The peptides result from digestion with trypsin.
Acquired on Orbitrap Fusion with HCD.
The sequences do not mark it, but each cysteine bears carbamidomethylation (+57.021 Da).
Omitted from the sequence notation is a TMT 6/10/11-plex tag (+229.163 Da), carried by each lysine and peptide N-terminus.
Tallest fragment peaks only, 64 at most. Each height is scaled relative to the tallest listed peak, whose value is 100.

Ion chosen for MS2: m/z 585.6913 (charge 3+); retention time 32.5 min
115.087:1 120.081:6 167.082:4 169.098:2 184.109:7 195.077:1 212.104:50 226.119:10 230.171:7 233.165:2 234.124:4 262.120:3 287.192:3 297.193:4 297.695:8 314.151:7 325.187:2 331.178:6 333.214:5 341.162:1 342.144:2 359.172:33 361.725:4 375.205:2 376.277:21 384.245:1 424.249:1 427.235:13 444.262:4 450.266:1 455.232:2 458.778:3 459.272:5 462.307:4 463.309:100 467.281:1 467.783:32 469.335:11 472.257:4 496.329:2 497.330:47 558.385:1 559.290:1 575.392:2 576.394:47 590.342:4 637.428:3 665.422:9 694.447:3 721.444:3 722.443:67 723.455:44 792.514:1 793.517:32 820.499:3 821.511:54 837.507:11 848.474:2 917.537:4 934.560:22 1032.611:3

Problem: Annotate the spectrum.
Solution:
F immonium	120.081
internal PA	169.098
internal PN-CO	184.109
internal PN	212.104
internal PAG	226.119
tag ion	230.171
internal NF-CO	234.124
internal NF	262.120
b(1)	287.192
internal PAGV	325.187
internal PNF	359.172
internal NFL	375.205
y(1)	376.277
b(2)	384.245
y(6)-H2O 2+	458.778
y(6)-NH3 2+	459.272
y(2)	463.309
y(6) 2+	467.783
a(3)	469.335
internal PNFL	472.257
b(3)	497.330
y(3)-H2O	558.385
internal PNFLS	559.290
y(3)	576.394
a(5)	637.428
b(5)	665.422
a(6)	694.447
b(6)	722.443
a(7)	793.517
b(7)	821.511
y(5)	837.507
y(6)-NH3	917.537
y(6)	934.560
b(9)	1032.611

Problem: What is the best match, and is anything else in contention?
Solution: GPIPAGVPNFLSK
Estimated confidence: confident

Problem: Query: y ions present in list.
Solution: y1, y2, y3, y5 and y6.